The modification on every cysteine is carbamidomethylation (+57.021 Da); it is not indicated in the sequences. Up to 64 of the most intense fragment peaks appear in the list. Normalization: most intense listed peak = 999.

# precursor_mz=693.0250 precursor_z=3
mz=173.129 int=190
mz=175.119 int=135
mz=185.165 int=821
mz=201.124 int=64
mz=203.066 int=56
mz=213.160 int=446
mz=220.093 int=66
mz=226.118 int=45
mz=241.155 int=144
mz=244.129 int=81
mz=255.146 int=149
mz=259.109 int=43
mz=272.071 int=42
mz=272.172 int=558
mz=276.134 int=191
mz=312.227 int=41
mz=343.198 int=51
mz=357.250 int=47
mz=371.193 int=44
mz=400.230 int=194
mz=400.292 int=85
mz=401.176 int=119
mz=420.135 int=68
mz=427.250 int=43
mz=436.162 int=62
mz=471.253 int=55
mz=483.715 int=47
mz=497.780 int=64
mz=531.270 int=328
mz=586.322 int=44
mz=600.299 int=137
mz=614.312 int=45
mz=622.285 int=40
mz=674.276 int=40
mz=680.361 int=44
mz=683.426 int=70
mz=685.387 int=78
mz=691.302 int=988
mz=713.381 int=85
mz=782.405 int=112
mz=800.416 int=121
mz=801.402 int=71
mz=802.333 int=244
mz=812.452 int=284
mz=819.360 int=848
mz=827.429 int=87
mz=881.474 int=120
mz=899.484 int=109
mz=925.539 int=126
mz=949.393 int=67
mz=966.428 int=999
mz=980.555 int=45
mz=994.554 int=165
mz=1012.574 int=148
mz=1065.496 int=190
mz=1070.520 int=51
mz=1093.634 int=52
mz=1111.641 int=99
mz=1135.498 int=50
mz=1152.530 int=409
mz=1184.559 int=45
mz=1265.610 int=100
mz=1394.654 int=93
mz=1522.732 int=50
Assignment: LVVDKQEISVFQCMQPR
Certainty: almost certain, 99%
Runners-up: none found
Modifications: only the fixed ones; Formula: C90H149N25O27S2; Theoretical neutral mass: 2076.0496 Da; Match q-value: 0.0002; Neutral mass: 2076.053 Da; Residues whose order the peaks leave open: L1-V2, D4-Q6
What each peak is:
173.129	internal IS-CO
175.119	y1
185.165	a2
201.124	internal IS
213.160	b2
226.118	internal QP
244.129	internal DK
255.146	y2-NH3
272.172	y2
276.134	internal FQ
312.227	b3
343.198	internal VDK
371.193	internal QEI
400.230	y3
420.135	internal QCM
436.162	internal FQC
471.253	internal VDKQ
483.715	y7²⁺
497.780	b9-H2O²⁺
531.270	y4
674.276	y5-NH3
691.302	y5
802.333	y6-NH3
812.452	b7
819.360	y6
925.539	b8
966.428	y7
994.554	b9-H2O
1012.574	b9
1065.496	y8
1093.634	b10-H2O
1111.641	b10
1135.498	y9-NH3
1152.530	y9
1265.610	y10
1394.654	y11

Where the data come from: The sample was taken from Mustela nigripes. Sample conditions: material: semen (pooled by diet group); method: C18 nanoLC 60 min, Orbitrap Exploris 480, data-dependent acquisition. Peptides were produced with trypsin as the protease.